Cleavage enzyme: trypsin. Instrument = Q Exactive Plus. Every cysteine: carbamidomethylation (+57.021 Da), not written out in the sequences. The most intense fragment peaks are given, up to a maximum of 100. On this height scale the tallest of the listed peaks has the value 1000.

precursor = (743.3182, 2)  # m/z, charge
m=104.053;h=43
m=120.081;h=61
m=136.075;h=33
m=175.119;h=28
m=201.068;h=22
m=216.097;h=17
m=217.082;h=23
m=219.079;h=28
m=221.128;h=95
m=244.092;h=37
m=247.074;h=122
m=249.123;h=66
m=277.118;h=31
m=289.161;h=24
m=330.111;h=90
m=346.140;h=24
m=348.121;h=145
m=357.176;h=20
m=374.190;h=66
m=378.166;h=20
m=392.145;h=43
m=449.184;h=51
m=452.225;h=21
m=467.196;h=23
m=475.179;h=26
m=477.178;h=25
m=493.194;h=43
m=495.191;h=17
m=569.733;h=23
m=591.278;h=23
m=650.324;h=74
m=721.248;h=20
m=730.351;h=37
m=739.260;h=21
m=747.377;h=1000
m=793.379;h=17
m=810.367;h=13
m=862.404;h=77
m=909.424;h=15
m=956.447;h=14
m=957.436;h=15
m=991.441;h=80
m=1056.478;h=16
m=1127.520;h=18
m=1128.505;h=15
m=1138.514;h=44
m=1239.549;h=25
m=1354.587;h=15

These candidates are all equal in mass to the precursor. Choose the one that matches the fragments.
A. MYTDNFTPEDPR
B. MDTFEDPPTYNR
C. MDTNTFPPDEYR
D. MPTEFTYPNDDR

Selected: B, MDTFEDPPTYNR.

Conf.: 0.99
What each peak is:
y1: 175.119
y2: 289.161
y3: 452.225
y5: 650.324
y6: 747.377
y6(2+): 374.190
y7: 862.404
y8: 991.441
y9: 1138.514
y11: 1354.587
b2: 247.074
b3: 348.121
b4: 495.191
b6: 739.260
y6-NH3: 730.351
b3-H2O: 330.111
b4-H2O: 477.178
b6-H2O: 721.248
a2: 219.079
a4: 467.196
internal DT: 217.082
internal TF-CO: 221.128
internal TF: 249.123
internal FE: 277.118
internal TFE: 378.166
internal FED: 392.145
internal DTFE: 493.194
Imm-M: 104.053
Imm-F: 120.081
Imm-Y: 136.075